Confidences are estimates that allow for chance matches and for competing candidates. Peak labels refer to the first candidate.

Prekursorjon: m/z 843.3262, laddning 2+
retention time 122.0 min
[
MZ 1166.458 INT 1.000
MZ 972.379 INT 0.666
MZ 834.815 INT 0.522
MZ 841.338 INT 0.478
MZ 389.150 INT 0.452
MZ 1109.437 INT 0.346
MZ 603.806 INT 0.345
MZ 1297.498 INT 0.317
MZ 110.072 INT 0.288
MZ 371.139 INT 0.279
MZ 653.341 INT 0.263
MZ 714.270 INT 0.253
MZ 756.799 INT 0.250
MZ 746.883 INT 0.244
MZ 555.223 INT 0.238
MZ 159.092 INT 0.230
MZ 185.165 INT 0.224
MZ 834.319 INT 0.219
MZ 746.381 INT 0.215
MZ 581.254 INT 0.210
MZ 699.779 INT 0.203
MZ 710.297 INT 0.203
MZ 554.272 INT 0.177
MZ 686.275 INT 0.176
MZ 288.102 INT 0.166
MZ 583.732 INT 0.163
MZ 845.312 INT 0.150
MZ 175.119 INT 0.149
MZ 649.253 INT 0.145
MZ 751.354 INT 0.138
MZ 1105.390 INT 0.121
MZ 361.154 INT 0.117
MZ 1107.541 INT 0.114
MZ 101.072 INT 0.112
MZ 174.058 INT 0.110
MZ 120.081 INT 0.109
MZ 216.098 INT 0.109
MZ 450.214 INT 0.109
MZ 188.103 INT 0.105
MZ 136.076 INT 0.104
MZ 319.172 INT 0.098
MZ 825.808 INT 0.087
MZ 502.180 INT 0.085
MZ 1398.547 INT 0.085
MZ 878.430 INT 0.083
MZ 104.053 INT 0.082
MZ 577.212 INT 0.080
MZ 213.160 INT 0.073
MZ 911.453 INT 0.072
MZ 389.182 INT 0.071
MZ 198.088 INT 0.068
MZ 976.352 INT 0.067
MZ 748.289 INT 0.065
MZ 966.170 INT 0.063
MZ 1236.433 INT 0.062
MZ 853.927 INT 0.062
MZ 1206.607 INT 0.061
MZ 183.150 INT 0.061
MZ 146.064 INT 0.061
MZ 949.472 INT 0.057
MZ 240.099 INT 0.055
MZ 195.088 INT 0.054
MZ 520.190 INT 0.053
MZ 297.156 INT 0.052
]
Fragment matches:
104.053 Imm-M
110.072 Imm-H
146.064 a(1)
174.058 b(1)
175.119 y(1)
188.103 internal-NT-CO
195.088 internal-GH
198.088 internal-NT-H2O
216.098 internal-NT
288.102 b(2)
319.172 y(3)
361.154 a(3)
371.139 b(3)-H2O
389.150 b(3)
450.214 y(4)
502.180 b(4)-H2O
520.190 b(4)
555.223 y(9)++
577.212 b(5)
581.254 y(5)
583.732 y(10)++
649.253 y(11)++
686.275 a(6)
699.779 y(12)++
710.297 y(6)
714.270 b(6)
748.289 y(13)-NH3++
756.799 y(13)++
834.319 precursor-H2O++
834.815 precursor-NH3++
841.338 y(7)
845.312 b(7)
972.379 y(8)
976.352 b(8)
1105.390 b(9)
1109.437 y(9)
1166.458 y(10)
1236.433 b(10)
1297.498 y(11)
1398.547 y(12)
Top candidate: [Acetyl]-MNTMGHMMEMMGSR (0.99)
PTMs: acetylation on the N-terminus
Formula: C64H108N20O21S6
Calculated mass: 1684.6322 Da
Error: +3.3 ppm
Intensity explained: 73%
Cleavages seen: 12 of 13
Protein match: Cyclic AMP-responsive element-binding protein 5 (CREB5, Q02930)
Order not shown by the fragments: G12-S13

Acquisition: The biological material was derived from Homo sapiens. Experimental condition: strain: U2OS; material: cells; method: Q Exactive HF. Fragment ions were generated by HCD.